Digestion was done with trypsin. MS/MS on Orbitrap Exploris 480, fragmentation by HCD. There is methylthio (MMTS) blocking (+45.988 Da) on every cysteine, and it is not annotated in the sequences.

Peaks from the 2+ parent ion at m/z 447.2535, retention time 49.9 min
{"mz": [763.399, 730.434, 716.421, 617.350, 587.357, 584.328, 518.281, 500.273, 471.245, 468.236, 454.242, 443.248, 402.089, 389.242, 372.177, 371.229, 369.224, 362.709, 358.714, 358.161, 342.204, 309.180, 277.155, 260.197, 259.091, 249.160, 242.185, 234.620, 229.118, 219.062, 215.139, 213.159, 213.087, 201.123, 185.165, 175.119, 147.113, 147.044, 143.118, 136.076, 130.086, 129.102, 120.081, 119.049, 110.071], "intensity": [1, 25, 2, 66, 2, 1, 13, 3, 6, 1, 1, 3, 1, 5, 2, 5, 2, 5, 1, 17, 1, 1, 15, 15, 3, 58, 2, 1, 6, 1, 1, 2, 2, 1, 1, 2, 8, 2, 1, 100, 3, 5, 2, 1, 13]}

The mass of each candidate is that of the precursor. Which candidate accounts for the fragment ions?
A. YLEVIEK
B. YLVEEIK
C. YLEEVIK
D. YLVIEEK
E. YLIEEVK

B (YLVEEIK).

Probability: 99%
Annotation: 129.102 (y1-H2O+); 130.086 (y1-NH3+); 136.076 (imm. Y); 147.113 (y1+); 185.165 (internal LV-CO); 201.123 (internal VE-CO); 213.159 (internal LV); 229.118 (internal VE); 242.185 (y2-H2O+); 249.160 (a2+); 259.091 (internal EE); 260.197 (y2+); 277.155 (b2+); 309.180 (y5++); 342.204 (internal LVE); 358.161 (internal VEE); 371.229 (y3-H2O+); 372.177 (internal EEI); 389.242 (y3+); 471.245 (internal LVEE); 500.273 (y4-H2O+); 518.281 (y4+); 617.350 (y5+); 730.434 (y6+)